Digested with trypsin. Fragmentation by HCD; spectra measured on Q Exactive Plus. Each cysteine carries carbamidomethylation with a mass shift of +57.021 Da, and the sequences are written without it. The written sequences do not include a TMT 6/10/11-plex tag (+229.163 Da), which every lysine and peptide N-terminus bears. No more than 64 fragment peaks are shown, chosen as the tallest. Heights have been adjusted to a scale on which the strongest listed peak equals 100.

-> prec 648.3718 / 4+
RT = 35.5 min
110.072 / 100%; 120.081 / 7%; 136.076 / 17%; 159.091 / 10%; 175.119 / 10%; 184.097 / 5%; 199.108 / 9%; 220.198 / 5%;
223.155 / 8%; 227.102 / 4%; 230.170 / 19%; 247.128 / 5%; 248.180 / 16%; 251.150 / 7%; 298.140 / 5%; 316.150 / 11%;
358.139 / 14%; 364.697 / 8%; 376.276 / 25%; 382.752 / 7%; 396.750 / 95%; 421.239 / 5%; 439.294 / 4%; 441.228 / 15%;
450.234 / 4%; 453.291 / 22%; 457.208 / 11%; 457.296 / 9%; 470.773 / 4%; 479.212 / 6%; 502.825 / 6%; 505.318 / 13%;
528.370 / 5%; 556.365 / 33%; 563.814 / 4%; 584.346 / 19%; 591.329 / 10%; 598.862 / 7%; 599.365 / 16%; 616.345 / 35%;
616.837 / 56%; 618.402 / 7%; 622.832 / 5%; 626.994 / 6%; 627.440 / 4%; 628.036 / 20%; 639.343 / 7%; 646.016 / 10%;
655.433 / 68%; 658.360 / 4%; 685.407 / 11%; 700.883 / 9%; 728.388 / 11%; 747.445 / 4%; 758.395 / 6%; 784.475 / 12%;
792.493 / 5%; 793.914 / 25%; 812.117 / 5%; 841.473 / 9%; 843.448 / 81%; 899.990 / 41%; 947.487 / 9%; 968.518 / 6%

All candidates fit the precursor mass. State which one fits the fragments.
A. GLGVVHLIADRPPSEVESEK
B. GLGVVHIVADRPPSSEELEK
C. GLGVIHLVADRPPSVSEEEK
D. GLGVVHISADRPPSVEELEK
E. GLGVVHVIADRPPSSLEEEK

B
Matches among the b and y ions: 12 for A, 20 for B, 4 for C, 15 for D and 15 for E.

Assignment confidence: firm, 99%
Interpreted peaks: y1 (376.276); y2 (505.318); y3 (618.402); y4 (747.445); y9++ (622.832); y10++ (700.883); y11++ (758.395); y12++ (793.914); y13++ (843.448); y14++ (899.990); y15++ (968.518); y15+++ (646.016); b3 (457.296); b4 (556.365); b5 (655.433); b6 (792.493); b6++ (396.750); b7++ (453.291); b8++ (502.825); b17+++ (658.360); a4 (528.370); a5 (627.440); internal HI-CO (223.155); internal HI (251.150); immonium H (110.072); whole tag (230.170)